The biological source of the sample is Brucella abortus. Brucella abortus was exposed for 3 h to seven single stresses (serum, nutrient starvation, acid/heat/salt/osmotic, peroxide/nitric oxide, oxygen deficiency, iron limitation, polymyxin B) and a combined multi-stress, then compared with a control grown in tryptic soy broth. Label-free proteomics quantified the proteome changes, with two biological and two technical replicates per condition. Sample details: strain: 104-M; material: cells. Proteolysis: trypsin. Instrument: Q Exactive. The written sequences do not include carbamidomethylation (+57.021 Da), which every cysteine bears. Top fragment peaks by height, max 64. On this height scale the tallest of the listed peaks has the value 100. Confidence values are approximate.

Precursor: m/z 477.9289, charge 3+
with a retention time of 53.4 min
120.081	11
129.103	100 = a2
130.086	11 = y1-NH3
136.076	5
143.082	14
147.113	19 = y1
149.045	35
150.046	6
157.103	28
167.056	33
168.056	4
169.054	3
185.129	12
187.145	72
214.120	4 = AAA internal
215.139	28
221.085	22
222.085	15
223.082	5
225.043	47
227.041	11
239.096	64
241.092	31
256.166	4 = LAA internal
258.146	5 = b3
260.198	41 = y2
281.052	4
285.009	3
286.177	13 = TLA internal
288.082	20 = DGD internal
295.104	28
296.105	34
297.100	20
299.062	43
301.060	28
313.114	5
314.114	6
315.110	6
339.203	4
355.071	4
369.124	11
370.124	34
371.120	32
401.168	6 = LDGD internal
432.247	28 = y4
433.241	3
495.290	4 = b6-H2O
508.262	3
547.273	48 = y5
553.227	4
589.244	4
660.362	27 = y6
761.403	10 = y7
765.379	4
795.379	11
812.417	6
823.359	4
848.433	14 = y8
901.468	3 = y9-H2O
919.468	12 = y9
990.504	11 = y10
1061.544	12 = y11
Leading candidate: GVTLAAASTLDGDLK (0.99)
Formula: C61H106N16O23; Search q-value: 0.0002; Stretches of unproven order: G1-T3, G12-D13